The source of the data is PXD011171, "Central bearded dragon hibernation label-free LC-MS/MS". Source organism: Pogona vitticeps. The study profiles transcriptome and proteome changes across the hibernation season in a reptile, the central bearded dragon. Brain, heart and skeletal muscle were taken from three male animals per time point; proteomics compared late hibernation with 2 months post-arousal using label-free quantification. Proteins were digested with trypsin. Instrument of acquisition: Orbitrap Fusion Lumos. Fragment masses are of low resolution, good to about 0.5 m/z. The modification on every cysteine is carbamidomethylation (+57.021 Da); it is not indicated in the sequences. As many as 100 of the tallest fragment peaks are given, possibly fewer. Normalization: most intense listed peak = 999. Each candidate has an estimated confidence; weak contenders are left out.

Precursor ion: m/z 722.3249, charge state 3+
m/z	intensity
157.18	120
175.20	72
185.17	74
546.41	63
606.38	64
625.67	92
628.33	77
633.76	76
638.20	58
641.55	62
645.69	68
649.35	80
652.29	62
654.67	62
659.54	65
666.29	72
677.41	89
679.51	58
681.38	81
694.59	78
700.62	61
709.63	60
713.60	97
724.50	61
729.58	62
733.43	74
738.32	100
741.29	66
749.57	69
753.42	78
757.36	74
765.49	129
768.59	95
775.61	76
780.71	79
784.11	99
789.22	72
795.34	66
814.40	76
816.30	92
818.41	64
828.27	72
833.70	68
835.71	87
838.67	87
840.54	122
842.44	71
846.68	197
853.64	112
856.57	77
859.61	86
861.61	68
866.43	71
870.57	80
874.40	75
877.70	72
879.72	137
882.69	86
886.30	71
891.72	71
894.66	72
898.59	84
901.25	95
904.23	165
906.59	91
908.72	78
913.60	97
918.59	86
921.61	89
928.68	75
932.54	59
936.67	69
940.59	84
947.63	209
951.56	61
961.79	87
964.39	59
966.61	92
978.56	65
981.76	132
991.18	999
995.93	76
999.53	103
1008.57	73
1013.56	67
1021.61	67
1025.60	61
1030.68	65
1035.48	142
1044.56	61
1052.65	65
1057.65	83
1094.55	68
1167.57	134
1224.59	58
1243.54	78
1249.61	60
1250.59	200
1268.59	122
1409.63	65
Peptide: AISSDMFFGREADAEYEAR
Estimated confidence: almost certain, 99%
Modified residues: none | Elemental formula: C93H137N25O33S | Precursor error: -0.1 ppm | Matched intensity: 27% | Bonds covered: 8 of 18 | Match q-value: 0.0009 | Source protein: ADP-ribosylation factor GTPase-activating protein 2 (ARFGAP2, A0A6J0U4D5) | Position in protein: 448-466 | Organism: Pogona vitticeps | Precursor neutral mass: 2163.953 Da
Fragment annotation:
157.18: a2 or y1-H2O
175.20: y1
185.17: b2
633.76: y11^2
649.35: y5-H2O
738.32: y6
814.40: b15^2
846.68: y14^2
904.23: y15^2
947.63: y16^2
991.18: y17^2
995.93: b18^2
1035.48: y9-H2O
1094.55: b10-H2O
1409.63: b13-H2O